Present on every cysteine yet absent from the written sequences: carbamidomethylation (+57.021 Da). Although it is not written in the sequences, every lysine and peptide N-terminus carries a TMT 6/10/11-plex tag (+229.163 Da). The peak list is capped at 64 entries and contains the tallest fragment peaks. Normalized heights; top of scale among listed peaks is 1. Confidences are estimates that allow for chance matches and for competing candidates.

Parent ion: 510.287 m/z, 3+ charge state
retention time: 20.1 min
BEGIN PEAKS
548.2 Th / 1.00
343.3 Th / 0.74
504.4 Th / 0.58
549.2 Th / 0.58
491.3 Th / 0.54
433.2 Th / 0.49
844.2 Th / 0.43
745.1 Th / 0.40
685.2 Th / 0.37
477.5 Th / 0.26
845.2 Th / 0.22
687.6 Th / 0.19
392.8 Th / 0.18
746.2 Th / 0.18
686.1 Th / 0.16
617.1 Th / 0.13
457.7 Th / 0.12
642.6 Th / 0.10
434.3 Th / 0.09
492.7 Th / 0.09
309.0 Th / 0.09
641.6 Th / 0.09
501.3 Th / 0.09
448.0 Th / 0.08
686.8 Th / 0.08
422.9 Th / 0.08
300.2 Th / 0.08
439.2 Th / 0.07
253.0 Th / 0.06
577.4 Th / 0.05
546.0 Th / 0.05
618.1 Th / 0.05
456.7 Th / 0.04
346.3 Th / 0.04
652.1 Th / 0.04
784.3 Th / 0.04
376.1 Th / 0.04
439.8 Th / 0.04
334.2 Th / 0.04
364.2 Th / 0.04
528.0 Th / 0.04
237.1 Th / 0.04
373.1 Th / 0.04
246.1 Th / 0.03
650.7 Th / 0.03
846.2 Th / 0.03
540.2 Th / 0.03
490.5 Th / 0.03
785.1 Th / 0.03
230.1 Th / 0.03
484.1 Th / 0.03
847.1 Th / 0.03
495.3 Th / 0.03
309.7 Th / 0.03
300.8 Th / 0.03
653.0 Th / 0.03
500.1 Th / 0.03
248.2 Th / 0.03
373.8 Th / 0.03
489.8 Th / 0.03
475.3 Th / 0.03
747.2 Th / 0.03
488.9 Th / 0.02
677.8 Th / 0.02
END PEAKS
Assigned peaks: 309.0 b4++; 343.3 y4++; 376.1 y1+; 392.8 y5++; 433.2 y2+; 434.3 y2+ iso1; 456.7 y6++; 491.3 b7++; 492.7 y7++; 504.4 p-H2O+++; 546.0 b3+; 548.2 y3+; 617.1 b4+; 618.1 b4+ iso1; 685.2 y4+; 686.1 y4+ iso1; 745.1 b5+; 746.2 b5+ iso1; 784.3 y5+; 844.2 b6+; 845.2 b6+ iso1
ID: SQTAQVHDGK, probability 99%
Molecular formula: C59[13C]8H111N17[15N]2O21 | Theoretical neutral mass: 1527.8411 Da | Intensity explained: 68% | Bond coverage: 7 of 9 | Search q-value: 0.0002 | Observed mass: 1527.839 Da

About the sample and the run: Taxon: Mus musculus. The peptides result from digestion with trypsin. Precursors were fragmented using CID. Fragment m/z values are accurate only to about 0.5.